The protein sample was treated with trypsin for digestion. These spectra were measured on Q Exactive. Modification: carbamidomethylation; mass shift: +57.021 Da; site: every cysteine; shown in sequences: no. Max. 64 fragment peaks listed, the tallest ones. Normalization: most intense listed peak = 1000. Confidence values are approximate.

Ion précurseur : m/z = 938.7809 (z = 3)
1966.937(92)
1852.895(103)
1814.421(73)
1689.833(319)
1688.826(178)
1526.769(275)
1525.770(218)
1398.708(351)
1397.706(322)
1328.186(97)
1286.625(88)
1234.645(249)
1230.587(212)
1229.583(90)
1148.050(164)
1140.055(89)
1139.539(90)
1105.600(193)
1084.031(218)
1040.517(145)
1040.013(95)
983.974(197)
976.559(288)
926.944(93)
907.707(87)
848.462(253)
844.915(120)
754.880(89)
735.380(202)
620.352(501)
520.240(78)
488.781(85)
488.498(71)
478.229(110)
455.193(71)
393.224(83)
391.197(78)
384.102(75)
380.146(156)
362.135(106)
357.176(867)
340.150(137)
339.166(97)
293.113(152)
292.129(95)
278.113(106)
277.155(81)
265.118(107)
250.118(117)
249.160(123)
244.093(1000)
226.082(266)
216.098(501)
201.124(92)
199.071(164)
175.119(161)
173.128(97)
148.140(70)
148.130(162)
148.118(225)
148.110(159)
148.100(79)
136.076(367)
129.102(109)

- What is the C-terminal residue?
  Arginine [R].

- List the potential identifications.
  NELYESINYYQYEEKLDNLFAR
Probability correct: 0.99

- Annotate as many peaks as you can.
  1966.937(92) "?"
1852.895(103) "?"
1814.421(73) "?"
1689.833(319) "y13 iso1"
1688.826(178) "y13"
1526.769(275) "y12 iso1"
1525.770(218) "y12"
1398.708(351) "y11 iso1"
1397.706(322) "y11"
1328.186(97) "?"
1286.625(88) "?"
1234.645(249) "y10"
1230.587(212) "?"
1229.583(90) "y19^2"
1148.050(164) "y18^2"
1140.055(89) "?"
1139.539(90) "y18-NH3^2"
1105.600(193) "y9"
1084.031(218) "?"
1040.517(145) "y16^2 iso1"
1040.013(95) "y16^2"
983.974(197) "?"
976.559(288) "y8"
926.944(93) "?"
907.707(87) "?"
848.462(253) "y7"
844.915(120) "y13^2"
754.880(89) "y12-NH3^2"
735.380(202) "y6"
620.352(501) "y5"
520.240(78) "b4"
488.781(85) "y8^2"
488.498(71) "?"
478.229(110) "int(SINY)"
455.193(71) "int(YYQ)"
393.224(83) "y3"
391.197(78) "int(INY)"
384.102(75) "?"
380.146(156) "int(YES)"
362.135(106) "int(YES-H2O)"
357.176(867) "b3"
340.150(137) "b3-NH3"
339.166(97) "b3-H2O"
293.113(152) "int(YE)"
292.129(95) "int(YQ)"
278.113(106) "int(NY)"
277.155(81) "int(LY)"
265.118(107) "int(YE-CO)"
250.118(117) "int(NY-CO)"
249.160(123) "int(LY-CO)"
244.093(1000) "b2"
226.082(266) "b2-H2O"
216.098(501) "a2"
201.124(92) "int(SI)"
199.071(164) "?"
175.119(161) "y1"
173.128(97) "int(SI-CO)"
148.140(70) "?"
148.130(162) "?"
148.118(225) "?"
148.110(159) "?"
148.100(79) "?"
136.076(367) "immonium Y"
129.102(109) "?"

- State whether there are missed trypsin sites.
  Yes; the enzyme missed 1, after K15.

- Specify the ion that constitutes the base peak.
  The peak at m/z 244.093 is b2: the first 2 residues (NE), charge 1+.

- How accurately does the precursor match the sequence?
  Theoretical m/z = 938.7801, thus error = +0.9 ppm.

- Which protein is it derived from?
  2-methylisocitrate lyase (prpB, P77541), residues 271 to 292.